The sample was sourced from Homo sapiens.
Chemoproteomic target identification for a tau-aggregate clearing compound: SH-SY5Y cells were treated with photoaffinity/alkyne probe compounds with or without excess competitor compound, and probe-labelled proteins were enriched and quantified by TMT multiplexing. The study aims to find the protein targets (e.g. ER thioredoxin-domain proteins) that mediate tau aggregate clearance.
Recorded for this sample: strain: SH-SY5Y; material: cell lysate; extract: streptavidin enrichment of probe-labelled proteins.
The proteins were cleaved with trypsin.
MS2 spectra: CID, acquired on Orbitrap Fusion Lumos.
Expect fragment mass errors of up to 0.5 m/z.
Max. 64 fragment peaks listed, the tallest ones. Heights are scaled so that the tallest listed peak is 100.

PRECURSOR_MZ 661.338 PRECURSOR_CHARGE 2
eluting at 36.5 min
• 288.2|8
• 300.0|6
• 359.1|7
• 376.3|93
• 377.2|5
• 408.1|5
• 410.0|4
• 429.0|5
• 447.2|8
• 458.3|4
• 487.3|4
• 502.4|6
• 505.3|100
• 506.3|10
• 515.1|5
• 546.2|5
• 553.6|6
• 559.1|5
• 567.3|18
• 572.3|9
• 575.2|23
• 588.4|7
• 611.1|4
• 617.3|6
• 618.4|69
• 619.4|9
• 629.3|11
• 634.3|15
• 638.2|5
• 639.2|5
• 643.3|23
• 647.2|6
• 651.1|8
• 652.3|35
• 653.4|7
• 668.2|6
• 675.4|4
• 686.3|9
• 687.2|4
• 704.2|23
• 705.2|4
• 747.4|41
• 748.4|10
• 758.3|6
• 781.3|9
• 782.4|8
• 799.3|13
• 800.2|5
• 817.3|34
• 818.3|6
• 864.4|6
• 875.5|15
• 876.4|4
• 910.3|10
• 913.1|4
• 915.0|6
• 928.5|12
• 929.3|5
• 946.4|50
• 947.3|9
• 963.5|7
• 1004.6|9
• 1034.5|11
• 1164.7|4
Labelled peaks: 376.3 is y1+; 505.3 is y2+; 618.4 is y3+; 747.4 is y4+; 875.5 is y5+; 1004.6 is y6+; 567.3 is y7++; 447.2 is b4+; 575.2 is b5+; 704.2 is b6+; 817.3 is b7+; 946.4 is b8+; 487.3 is y2-H2O+; 300.0 is b3-H2O+; 686.3 is b6-H2O+; 799.3 is b7-H2O+; 928.5 is b8-H2O+; 652.3 is precursor-H2O++; 377.2 is y1+ isotope; 506.3 is y2+ isotope; 619.4 is y3+ isotope; 705.2 is b6+ isotope; 748.4 is y4+ isotope; 818.3 is b7+ isotope; 876.4 is y5+ isotope; 947.3 is b8+ isotope
ID: STEEQELEK(+229.16)
Reliability: 99%
PTMs: a TMT 6/10/11-plex tag on K9
Formula: C52[13C]4H93N12[15N]O23
Monoisotopic mass: 1320.6612 Da
Share of listed intensity explained: 70%
Cleavages seen: 7 of 8
From protein: Targeting protein for Xklp2 (TPX2, Q9ULW0)
Species: Homo sapiens
Neutral mass: 1320.661 Da
Residues the ladder does not order: S1-T2